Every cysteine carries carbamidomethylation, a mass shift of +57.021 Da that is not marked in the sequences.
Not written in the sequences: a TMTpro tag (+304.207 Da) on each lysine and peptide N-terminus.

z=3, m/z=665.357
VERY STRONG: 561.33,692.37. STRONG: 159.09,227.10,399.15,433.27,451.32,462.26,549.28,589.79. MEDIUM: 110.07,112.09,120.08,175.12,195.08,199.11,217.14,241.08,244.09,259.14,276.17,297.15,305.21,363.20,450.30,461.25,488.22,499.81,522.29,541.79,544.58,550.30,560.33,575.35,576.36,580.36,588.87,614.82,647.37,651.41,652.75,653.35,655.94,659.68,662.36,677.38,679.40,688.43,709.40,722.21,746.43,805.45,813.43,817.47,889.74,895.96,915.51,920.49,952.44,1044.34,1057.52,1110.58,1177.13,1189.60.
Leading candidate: QQMLDQEELLVSTR
Match confidence: near certain
Modifications: only the fixed ones
Calculated mass: 1993.0475 Da
Bonds covered: 12 of 13
Taxon: Homo sapiens
Residues whose order the peaks leave open: Q6-E7
Assignments: 112.09 = imm R-NH3, 175.12 = y1, 259.14 = y2-NH3, 276.17 = y2, 305.21 = intact tag, 363.20 = y3, 433.27 = b1, 462.26 = y4, 488.22 = internal QMLD, 561.33 = b2, 575.35 = y5, 659.68 = p-NH3+++, 688.43 = y6, 692.37 = b3, 805.45 = b4, 817.47 = y7, 920.49 = b5, 1189.60 = y10

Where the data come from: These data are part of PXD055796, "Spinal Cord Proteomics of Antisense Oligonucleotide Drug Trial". Origin (species): Homo sapiens. Experimental condition: run type: fraction series; material: spinal cord tissue; extract: high-pH reversed-phase peptide fraction; fraction: 58. Protease used: trypsin. MS/MS on Orbitrap Astral, fragmentation by HCD.